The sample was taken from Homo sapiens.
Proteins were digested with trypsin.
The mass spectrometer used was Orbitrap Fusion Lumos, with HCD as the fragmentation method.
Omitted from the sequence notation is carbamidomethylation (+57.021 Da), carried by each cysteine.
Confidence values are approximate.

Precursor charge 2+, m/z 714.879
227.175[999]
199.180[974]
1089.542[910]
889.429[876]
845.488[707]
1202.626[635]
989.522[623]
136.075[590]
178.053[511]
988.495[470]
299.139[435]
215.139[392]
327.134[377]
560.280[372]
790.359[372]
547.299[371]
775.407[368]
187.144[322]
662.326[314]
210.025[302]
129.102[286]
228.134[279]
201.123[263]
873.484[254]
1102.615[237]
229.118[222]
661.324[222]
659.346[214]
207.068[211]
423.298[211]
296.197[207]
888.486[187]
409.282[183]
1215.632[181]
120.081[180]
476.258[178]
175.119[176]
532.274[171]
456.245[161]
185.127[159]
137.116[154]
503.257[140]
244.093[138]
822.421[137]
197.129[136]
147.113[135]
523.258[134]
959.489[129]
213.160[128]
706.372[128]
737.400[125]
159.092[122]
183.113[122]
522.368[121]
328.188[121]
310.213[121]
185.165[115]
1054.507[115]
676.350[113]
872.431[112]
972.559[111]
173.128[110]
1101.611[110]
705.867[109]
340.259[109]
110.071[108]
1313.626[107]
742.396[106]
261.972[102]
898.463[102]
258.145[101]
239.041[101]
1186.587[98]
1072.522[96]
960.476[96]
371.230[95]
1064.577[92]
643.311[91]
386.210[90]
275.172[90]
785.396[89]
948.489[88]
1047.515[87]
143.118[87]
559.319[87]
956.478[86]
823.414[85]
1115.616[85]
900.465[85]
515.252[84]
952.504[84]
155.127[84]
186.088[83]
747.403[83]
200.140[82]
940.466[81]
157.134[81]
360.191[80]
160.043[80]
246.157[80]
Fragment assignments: 110.071 -> Imm-H, 136.075 -> Imm-Y, 185.127 -> y1, 299.139 -> a2, 327.134 -> b2, 476.258 -> y4, 523.258 -> b4-18, 547.299 -> y5, 662.326 -> y6, 705.867 -> p-18(2+), 706.372 -> p-17(2+), 775.407 -> y7, 888.486 -> y8, 989.522 -> y9, 1089.542 -> b10-18, 1102.615 -> y10
Assignment: YYITIIDAPGHR(+10.01)
Chance of being right: 0.99
Competing matches: none
PTMs: a heavy SILAC label on R12; Molecular formula: C60[13C]6H99N13[15N]4O18; Backbone bonds with an ion: 8 of 11; Protein match: Elongation factor 1-alpha 2 (EEF1A2, Q05639); Protein positions: 85-96; Observed mass: 1427.743 Da